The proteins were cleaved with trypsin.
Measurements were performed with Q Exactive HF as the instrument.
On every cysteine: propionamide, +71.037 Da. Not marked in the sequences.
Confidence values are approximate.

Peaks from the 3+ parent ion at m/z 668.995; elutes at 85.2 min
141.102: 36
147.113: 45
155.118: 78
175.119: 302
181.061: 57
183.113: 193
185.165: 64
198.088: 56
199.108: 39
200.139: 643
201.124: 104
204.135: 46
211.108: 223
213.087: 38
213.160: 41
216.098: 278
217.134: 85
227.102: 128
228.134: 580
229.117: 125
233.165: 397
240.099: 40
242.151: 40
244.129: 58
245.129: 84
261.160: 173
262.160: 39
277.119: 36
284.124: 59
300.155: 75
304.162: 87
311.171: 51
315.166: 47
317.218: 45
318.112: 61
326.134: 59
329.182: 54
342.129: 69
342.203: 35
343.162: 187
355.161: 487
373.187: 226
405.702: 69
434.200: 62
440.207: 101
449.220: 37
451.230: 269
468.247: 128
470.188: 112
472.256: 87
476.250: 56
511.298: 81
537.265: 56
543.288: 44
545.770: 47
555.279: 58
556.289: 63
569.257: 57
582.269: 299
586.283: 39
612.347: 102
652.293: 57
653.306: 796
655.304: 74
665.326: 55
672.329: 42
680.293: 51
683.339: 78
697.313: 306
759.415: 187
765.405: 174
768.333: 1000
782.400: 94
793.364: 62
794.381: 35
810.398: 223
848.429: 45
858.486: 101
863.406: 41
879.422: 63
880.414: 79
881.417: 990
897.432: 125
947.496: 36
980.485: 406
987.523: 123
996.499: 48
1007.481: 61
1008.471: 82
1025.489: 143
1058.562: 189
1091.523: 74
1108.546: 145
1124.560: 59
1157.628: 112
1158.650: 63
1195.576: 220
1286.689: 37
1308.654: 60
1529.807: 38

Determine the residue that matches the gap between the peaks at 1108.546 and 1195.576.
With a residue mass of 87.032, serine (S) matches the gap of 87.030.

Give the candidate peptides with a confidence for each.
NLDPEQLSQVLDAMFER, probability 99%

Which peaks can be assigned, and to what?
768.333 [y6]; 881.417 [y7]; 653.306 [y5]; 200.139 [a2]; 228.134 [b2]; 355.161 [internal PEQ]; 980.485 [y8]; 697.313 [b6]; 175.119 [y1]; 582.269 [y4]; 216.098 [internal SQ]; 451.230 [y3]; 810.398 [b7]; 211.108 [b2-17]; 1195.576 [y10]; 183.113 [internal LS-18]; 343.162 [b3]; 1108.546 [y9]; 1025.489 [b9]; 227.102 [internal PE]; 468.247 [internal PEQL]; 229.117 [internal LD]; 897.432 [b8]; 470.188 [internal DPEQ]; 201.124 [internal LS]; 782.400 [a7]; 304.162 [y2]; 1008.471 [b9-17]; 683.339 [internal PEQLSQ]; 300.155 [internal LDA]; 1091.523 [y9-17]; 342.129 [internal DPE]; 185.165 [internal VL-28]; 879.422 [b8-18]; 434.200 [y3-17]; 793.364 [b7-17]; 1007.481 [b9-18]; 318.112 [internal DAM]; 1308.654 [y11]; 1124.560 [b10]; 326.134 [b3-17]; 555.279 [internal PEQLS]; 569.257 [b5]; 198.088 [internal SQ-18]; 329.182 [internal QLS]; 680.293 [b6-17]; 311.171 [internal QLS-18]; 545.770 [y9-18^2]; 315.166 [a3]; 863.406 [y7-18]; 213.160 [internal VL]; 242.151 [internal QL]; 199.108 [internal PE-28]; 213.087 [internal DP]; 277.119 [internal FE]

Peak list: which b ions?
b2, b3, b5, b6, b7, b8, b9 and b10.

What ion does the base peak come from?
That peak, m/z 768.333, is y6: the last 6 residues (DAMFER), charge 1+.